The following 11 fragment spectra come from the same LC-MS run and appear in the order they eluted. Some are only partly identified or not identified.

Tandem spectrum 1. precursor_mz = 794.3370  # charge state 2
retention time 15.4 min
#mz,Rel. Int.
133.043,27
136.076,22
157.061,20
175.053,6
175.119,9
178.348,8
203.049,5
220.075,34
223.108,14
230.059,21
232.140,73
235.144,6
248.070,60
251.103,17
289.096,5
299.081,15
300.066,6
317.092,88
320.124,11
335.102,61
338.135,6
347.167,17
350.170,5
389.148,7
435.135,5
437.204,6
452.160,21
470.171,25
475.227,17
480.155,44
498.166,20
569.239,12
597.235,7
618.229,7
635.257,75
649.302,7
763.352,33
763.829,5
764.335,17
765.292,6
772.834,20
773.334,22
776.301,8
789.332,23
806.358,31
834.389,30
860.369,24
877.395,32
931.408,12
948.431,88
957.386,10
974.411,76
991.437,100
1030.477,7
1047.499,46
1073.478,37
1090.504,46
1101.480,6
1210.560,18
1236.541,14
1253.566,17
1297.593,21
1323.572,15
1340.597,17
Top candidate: C(+57.02)SSYVNAK(+43.01)C(+57.02)QDGR, 90%
What each peak is:
* 133.043 = a1
* 136.076 = Y immonium
* 175.119 = y1
* 220.075 = a2
* 223.108 = int(SY-CO)
* 230.059 = b2-H2O
* 232.140 = y2
* 248.070 = b2
* 251.103 = int(SY)
* 289.096 = int(C(+57.02)Q)
* 317.092 = b3-H2O
* 320.124 = int(SSY-H2O)
* 335.102 = b3
* 338.135 = int(SSY)
* 347.167 = y3
* 350.170 = int(SYV)
* 437.204 = int(SSYV)
* 470.171 = a4
* 475.227 = y4
* 480.155 = b4-H2O
* 498.166 = b4
* 569.239 = a5
* 597.235 = b5
* 618.229 = y5-NH3
* 635.257 = y5
* 765.292 = b7-NH3
* 789.332 = y6-NH3
* 806.358 = y6
* 860.369 = y7-NH3
* 877.395 = y7
* 974.411 = y8-NH3
* 991.437 = y8
* 1073.478 = y9-NH3
* 1090.504 = y9
* 1236.541 = y10-NH3
* 1253.566 = y10
* 1323.572 = y11-NH3
* 1340.597 = y11

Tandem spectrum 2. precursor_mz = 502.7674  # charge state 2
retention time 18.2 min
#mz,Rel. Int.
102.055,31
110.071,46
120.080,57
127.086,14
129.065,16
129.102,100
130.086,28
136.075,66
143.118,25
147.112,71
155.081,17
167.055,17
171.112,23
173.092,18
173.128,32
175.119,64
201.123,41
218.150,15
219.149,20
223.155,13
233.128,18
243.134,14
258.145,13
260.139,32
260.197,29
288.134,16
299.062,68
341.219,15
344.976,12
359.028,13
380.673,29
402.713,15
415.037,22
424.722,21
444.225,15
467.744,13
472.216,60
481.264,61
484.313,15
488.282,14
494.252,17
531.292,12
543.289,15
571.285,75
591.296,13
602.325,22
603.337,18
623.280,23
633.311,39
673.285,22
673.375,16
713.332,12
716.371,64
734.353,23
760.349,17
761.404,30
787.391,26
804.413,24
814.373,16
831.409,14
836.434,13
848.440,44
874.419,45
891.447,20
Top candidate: (+43.01)-LSKDEIEK, 50%; or LSK(+43.01)DEIEK, 35%
Localization is not certain.
What each peak is for the leading candidate:
* 102.055 = E immonium
* 129.102 = a1
* 130.086 = y1-NH3
* 147.112 = y1
* 258.145 = y2-H2O
* 424.722 = y7++
* 494.252 = precursor-NH3++
* 633.311 = y5
* 761.404 = y6
* 831.409 = y7-NH3
* 848.440 = y7

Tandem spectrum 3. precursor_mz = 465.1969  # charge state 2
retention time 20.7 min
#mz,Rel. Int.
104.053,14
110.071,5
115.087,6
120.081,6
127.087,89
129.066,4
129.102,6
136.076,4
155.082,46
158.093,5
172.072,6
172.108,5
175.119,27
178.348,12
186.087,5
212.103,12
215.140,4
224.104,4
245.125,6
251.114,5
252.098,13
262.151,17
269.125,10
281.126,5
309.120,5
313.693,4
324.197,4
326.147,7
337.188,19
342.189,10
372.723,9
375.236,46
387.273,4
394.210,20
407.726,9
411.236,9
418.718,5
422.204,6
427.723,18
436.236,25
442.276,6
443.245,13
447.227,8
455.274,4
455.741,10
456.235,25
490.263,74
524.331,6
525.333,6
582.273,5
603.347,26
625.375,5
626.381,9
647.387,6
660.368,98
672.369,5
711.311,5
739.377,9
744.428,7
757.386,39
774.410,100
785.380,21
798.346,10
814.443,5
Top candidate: MSEFMER, 75%
What each peak is:
* 104.053 = M immonium
* 120.081 = F immonium
* 158.093 = y1-NH3
* 175.119 = y1
* 582.273 = y4
* 711.311 = y5
* 798.346 = y6

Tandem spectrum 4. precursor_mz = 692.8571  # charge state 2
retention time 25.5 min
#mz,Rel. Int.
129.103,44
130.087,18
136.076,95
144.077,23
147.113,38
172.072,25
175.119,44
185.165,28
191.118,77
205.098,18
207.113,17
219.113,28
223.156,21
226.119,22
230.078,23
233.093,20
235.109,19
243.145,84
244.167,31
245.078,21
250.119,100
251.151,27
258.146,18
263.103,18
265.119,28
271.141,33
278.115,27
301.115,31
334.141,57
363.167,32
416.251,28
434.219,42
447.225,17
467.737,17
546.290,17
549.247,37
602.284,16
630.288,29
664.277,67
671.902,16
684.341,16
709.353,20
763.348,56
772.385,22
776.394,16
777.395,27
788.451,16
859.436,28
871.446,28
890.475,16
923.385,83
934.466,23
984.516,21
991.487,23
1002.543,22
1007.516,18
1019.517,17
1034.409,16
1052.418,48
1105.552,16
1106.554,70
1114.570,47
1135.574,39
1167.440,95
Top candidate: (+57.02)-NVGSVVAVDQDPK, 85%
What each peak is:
* 129.103 = y1-H2O
* 130.087 = y1-NH3
* 144.077 = a1
* 147.113 = y1
* 172.072 = b1
* 243.145 = a2
* 244.167 = y2
* 271.141 = b2
* 602.284 = y5
* 684.341 = precursor-NH3++
* 772.385 = y7
* 871.446 = y8
* 1114.570 = y11

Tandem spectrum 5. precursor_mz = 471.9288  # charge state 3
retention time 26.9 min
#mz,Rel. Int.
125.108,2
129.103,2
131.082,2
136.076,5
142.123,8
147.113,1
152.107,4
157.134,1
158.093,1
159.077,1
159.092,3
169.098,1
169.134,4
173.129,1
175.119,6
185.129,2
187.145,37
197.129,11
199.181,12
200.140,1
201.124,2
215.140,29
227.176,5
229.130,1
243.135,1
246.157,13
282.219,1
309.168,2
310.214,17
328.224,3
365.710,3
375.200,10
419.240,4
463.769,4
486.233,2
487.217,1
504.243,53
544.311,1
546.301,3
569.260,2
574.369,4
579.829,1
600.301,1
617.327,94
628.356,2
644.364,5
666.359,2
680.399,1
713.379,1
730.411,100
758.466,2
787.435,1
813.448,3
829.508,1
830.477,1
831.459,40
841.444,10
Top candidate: SAPAEEAAISALKR, 65%
What each peak is:
* 131.082 = a2
* 158.093 = y1-NH3
* 159.077 = b2
* 175.119 = y1
* 200.140 = y3-NH3++
* 419.240 = y12+++
* 544.311 = y10++
* 574.369 = y5
* 579.829 = y11++
* 628.356 = y12++

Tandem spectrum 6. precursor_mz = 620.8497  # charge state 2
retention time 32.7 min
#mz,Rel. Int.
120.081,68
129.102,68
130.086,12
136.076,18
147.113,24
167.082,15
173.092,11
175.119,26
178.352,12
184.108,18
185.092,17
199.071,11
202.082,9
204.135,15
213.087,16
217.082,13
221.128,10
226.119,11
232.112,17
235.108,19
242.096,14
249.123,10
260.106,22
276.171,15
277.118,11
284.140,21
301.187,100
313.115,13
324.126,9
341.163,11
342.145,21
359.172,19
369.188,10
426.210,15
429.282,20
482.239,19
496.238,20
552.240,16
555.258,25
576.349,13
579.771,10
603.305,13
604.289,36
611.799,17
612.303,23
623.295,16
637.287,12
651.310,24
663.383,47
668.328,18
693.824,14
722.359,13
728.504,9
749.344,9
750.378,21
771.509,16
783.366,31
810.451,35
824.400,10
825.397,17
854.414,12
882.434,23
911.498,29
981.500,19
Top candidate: DPEQGALLK(+43.01)VK, 40%
What each peak is:
* 129.102 = y1-H2O
* 130.086 = y1-NH3
* 147.113 = y1
* 185.092 = a2
* 213.087 = b2
* 771.509 = y7
* 824.400 = b8

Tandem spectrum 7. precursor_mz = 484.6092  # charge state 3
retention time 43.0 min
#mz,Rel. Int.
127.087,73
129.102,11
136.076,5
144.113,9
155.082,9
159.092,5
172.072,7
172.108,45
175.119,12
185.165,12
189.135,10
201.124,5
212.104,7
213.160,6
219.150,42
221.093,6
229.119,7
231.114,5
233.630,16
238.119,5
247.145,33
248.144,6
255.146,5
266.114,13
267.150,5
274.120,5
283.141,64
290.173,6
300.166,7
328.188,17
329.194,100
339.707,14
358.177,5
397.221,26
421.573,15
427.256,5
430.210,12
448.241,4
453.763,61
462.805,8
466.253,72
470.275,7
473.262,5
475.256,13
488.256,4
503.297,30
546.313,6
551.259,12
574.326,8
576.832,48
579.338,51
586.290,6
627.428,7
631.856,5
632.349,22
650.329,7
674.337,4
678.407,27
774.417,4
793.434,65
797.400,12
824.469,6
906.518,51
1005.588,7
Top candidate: (+43.01)-KQFVIDVLHPGR, 85%
What each peak is:
* 127.087 = int(PG-CO)
* 144.113 = a1
* 155.082 = int(PG)
* 172.108 = b1
* 175.119 = y1
* 185.165 = int(VI-CO)
* 201.124 = int(ID-CO)
* 213.160 = int(VI)
* 219.150 = int(FV-CO)
* 229.119 = int(ID)
* 233.630 = y4++
* 247.145 = int(FV)
* 283.141 = b2-NH3
* 290.173 = y5++
* 300.166 = b2
* 328.188 = int(VID)
* 329.194 = y3
* 339.707 = y6++
* 397.221 = y7++
* 427.256 = int(VIDV)
* 430.210 = b3-NH3
* 448.241 = y4-H2O
* 453.763 = y8++
* 466.253 = y4
* 475.256 = int(FVID)
* 503.297 = y9++
* 576.832 = y10++
* 579.338 = y5
* 631.856 = y11-H2O++
* 632.349 = y11-NH3++
* 678.407 = y6
* 774.417 = b6
* 793.434 = y7
* 906.518 = y8
* 1005.588 = y9

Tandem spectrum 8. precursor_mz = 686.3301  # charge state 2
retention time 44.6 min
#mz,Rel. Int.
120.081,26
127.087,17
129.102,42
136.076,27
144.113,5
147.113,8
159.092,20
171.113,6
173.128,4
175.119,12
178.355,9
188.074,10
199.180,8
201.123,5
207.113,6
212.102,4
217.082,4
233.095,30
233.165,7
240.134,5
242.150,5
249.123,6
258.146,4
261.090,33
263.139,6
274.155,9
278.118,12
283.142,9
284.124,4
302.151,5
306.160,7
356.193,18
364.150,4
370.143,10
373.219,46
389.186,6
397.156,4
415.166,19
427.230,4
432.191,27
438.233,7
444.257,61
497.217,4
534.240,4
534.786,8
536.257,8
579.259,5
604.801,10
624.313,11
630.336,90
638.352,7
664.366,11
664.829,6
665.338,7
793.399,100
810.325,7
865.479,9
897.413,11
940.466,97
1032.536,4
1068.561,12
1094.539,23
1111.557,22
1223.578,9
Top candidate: MEK(+43.01)FYWAPTR, 80%; or (+43.01)-MEKFYWAPTR, 10%
Localization is not certain.
What each peak is for the leading candidate:
* 120.081 = F immonium
* 136.076 = Y immonium
* 159.092 = W immonium
* 175.119 = y1
* 233.095 = a2
* 261.090 = b2
* 356.193 = y3-NH3
* 373.219 = y3
* 415.166 = b3-NH3
* 427.230 = y4-NH3
* 432.191 = b3
* 444.257 = y4
* 497.217 = int(FYW)
* 579.259 = b4
* 630.336 = y5
* 793.399 = y6
* 940.466 = y7
* 1094.539 = y8-NH3
* 1223.578 = y9-NH3

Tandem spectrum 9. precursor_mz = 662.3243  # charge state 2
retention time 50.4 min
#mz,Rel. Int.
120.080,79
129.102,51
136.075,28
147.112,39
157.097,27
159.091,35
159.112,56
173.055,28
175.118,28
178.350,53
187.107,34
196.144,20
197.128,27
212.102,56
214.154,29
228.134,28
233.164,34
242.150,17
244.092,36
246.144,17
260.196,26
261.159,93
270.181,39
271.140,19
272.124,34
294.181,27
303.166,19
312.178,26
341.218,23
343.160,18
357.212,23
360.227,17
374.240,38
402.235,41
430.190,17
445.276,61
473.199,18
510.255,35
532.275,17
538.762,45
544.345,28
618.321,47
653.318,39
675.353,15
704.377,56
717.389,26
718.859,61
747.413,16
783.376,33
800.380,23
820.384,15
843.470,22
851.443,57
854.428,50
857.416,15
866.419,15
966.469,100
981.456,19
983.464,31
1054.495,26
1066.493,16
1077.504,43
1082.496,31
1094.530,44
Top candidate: QLTDDQISEFK, 90%
What each peak is:
* 120.080 = F immonium
* 129.102 = y1-H2O
* 147.112 = y1
* 214.154 = a2
* 242.150 = b2
* 294.181 = y2
* 303.166 = y5-H2O++
* 510.255 = y4
* 653.318 = precursor-H2O++
* 866.419 = y7
* 981.456 = y8
* 1082.496 = y9

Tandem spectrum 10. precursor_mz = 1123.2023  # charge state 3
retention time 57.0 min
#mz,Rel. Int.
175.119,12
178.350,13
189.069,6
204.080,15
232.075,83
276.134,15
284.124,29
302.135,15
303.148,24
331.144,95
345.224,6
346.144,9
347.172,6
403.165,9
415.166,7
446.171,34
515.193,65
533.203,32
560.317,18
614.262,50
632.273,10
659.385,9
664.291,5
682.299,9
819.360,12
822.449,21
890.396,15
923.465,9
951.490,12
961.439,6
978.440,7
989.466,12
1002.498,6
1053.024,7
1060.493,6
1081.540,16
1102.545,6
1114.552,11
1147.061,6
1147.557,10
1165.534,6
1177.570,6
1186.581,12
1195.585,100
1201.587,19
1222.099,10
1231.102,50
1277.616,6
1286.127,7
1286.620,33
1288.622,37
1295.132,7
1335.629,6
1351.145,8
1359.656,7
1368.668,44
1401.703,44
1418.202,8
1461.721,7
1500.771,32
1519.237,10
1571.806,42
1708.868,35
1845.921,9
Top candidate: (+43.01)-GMVDSVFQAPMGTGTHHAVLSSYEYVSQGLR, 85%
What each peak is:
* 175.119 = y1
* 189.069 = int(MG)
* 204.080 = a2
* 232.075 = b2
* 276.134 = int(FQ)
* 284.124 = int(VDS-H2O)
* 302.135 = int(VDS)
* 303.148 = a3
* 331.144 = b3
* 345.224 = y3
* 346.144 = int(MVD)
* 347.172 = int(FQA)
* 446.171 = b4
* 515.193 = b5-H2O
* 533.203 = b5
* 560.317 = y5
* 614.262 = b6-H2O
* 632.273 = b6
* 659.385 = y6
* 822.449 = y7
* 923.465 = y16++
* 951.490 = y8
* 978.440 = b9
* 1002.498 = y18++
* 1053.024 = y19++
* 1081.540 = y20++
* 1114.552 = y9
* 1147.061 = y21++
* 1147.557 = y21++ isotope
* 1186.581 = y22-H2O++
* 1195.585 = y22++
* 1201.587 = y10
* 1222.099 = y23-H2O++
* 1231.102 = y23++
* 1286.127 = y24-H2O++
* 1286.620 = y24-NH3++
* 1288.622 = y11
* 1295.132 = y24++
* 1359.656 = y25-H2O++
* 1368.668 = y25++
* 1401.703 = y12
* 1418.202 = y26++
* 1461.721 = y27++
* 1500.771 = y13
* 1519.237 = y28++
* 1571.806 = y14
* 1708.868 = y15
* 1845.921 = y16

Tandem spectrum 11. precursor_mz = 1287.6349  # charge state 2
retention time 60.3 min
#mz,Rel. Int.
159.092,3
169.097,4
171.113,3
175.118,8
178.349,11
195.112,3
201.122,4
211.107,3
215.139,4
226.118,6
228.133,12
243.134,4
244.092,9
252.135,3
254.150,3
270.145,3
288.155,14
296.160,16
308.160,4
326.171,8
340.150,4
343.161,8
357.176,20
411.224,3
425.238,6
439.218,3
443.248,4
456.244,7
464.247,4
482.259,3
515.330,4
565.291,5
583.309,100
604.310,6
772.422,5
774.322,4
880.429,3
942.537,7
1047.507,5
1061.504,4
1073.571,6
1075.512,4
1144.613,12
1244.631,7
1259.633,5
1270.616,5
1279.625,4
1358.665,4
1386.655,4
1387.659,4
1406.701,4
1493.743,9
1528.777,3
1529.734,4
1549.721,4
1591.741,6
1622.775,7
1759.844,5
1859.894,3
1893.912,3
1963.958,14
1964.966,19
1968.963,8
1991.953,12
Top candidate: ELTVYPVDEPMREFWVPPTPAT, 90%
What each peak is:
* 159.092 = W immonium
* 215.139 = a2
* 243.134 = b2
* 270.145 = y3-H2O
* 288.155 = y3
* 296.160 = int(PPT)
* 326.171 = b3-H2O
* 425.238 = b4-H2O
* 443.248 = b4
* 464.247 = int(PPTPA)
* 565.291 = y6-H2O
* 583.309 = y6
* 1528.777 = y13
* 1963.958 = a16
* 1964.966 = a16 isotope
* 1968.963 = y17
* 1991.953 = b16

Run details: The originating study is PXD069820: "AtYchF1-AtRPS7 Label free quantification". The sample material stems from Arabidopsis thaliana. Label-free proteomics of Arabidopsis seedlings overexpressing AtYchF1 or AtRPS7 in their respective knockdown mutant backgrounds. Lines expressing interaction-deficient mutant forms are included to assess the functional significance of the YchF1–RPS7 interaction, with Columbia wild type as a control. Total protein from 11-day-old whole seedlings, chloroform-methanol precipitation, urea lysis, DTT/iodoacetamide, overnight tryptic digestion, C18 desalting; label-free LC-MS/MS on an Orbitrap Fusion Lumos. Sample conditions: material: whole seedlings; time: 11 days old. Proteins were subjected to digestion with trypsin. MS instrument: Orbitrap Fusion Lumos | fragmentation: HCD.